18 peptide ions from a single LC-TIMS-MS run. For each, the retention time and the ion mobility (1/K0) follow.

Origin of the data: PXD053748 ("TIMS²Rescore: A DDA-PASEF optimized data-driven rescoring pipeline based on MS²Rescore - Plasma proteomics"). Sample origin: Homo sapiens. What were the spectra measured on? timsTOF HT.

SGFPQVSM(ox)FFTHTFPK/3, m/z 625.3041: 31.2 min, 1/K0 0.893
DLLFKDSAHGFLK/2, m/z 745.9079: 26.3 min, 1/K0 1.038
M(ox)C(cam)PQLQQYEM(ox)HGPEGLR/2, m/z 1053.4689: 19.5 min, 1/K0 1.141
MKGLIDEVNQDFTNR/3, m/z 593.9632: 25.3 min, 1/K0 0.851
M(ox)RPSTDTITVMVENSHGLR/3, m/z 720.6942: 22.9 min, 1/K0 1.001
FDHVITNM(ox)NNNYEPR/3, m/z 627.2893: 17.0 min, 1/K0 0.860
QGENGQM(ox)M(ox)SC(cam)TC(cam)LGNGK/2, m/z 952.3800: 10.8 min, 1/K0 1.079
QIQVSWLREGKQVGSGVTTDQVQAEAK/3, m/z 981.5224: 23.4 min, 1/K0 1.062
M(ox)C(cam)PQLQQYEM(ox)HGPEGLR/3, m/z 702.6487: 19.4 min, 1/K0 0.903
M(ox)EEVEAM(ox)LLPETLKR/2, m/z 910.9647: 24.6 min, 1/K0 1.142
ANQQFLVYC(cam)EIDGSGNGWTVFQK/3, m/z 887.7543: 31.7 min, 1/K0 1.005
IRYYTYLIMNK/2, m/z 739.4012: 25.1 min, 1/K0 1.026
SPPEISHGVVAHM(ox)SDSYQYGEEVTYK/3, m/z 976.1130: 19.9 min, 1/K0 1.012
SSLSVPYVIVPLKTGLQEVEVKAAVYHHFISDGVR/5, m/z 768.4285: 31.9 min, 1/K0 1.008
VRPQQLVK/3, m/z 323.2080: 12.5 min, 1/K0 0.687
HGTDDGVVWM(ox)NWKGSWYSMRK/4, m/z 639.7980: 25.2 min, 1/K0 0.895
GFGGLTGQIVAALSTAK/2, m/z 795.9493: 32.4 min, 1/K0 1.059
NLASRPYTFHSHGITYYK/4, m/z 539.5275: 18.1 min, 1/K0 0.858